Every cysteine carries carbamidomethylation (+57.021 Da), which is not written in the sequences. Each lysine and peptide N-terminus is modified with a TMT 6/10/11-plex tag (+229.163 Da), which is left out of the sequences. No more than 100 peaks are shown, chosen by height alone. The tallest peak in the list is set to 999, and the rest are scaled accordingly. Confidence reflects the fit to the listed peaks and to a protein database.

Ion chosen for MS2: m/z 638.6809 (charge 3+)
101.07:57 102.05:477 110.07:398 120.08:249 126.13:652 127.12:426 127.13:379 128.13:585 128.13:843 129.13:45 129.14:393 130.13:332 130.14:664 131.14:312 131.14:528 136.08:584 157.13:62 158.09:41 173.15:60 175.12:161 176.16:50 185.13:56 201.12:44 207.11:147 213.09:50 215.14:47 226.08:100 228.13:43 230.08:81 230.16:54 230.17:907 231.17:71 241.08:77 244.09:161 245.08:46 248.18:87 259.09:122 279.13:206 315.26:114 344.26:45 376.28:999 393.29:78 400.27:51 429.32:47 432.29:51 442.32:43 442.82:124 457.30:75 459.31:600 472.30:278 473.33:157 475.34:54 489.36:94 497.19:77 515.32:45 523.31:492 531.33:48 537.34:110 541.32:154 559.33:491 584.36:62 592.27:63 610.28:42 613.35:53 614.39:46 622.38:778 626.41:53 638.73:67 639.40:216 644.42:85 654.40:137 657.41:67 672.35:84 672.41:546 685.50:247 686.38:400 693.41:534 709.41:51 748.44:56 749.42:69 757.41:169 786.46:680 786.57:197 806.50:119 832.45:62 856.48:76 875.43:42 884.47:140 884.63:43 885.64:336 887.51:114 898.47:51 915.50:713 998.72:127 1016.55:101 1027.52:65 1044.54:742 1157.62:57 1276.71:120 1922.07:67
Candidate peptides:
#1 IESLNEELAYM[Oxidation]K (99%)
Modifications: oxidation on M11
Elemental formula: C79[13C]8H142N16[15N]2O27S
Precursor error: -0.7 ppm
Share of listed intensity explained: 76%
Cleavages seen: 10 of 11
Cleavage: one end was not made by the enzyme
Order not fixed by the main ion series: I1-E2
Annotation: immonium E (102.05) | tag reporter (126.13) | tag reporter (127.12) | tag reporter (127.13) | tag reporter (128.13) | tag reporter (128.13) | tag reporter (129.13) | tag reporter (129.14) | tag reporter (130.13) | tag reporter (130.14) | tag reporter (131.14) | tag reporter (131.14) | immonium Y (136.08) | LA-CO internal (157.13) | LA internal (185.13) | SL internal (201.12) | NE-H2O internal (226.08) | LN internal (228.13) | tag ion (230.17) | tag ion 13C (231.17) | EE-H2O internal (241.08) | NE internal (244.09) | EE internal (259.09) | a1 (315.26) | y1 (376.28) | y2-CH4SO (459.31) | b2 (472.30) | y2 (523.31) | a3 (531.33) | b3-H2O (541.32) | b3 (559.33) | y3-CH4SO (622.38) | a4 (644.42) | b4-H2O (654.40) | b4 (672.41) | y3 (686.38) | y4-CH4SO (693.41) | y4 (757.41) | b5 (786.46) | y5-CH4SO (806.50) | a6 (887.51) | b6-NH3 (898.47) | b6 (915.50) | a7 (1016.55) | b7-NH3 (1027.52) | b7 (1044.54) | b8 (1157.62)

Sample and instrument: Organism of origin: Homo sapiens. The sample: material: esophageal biopsy; multiplexed: Barrett's esophagus, paired adjacent normal and non-Barrett's control biopsies. Cleavage enzyme: trypsin. Which instrument? Q Exactive HF-X. These are deconvoluted peaks, so an ion of higher charge, the precursor included, can appear at its 1+ m/z.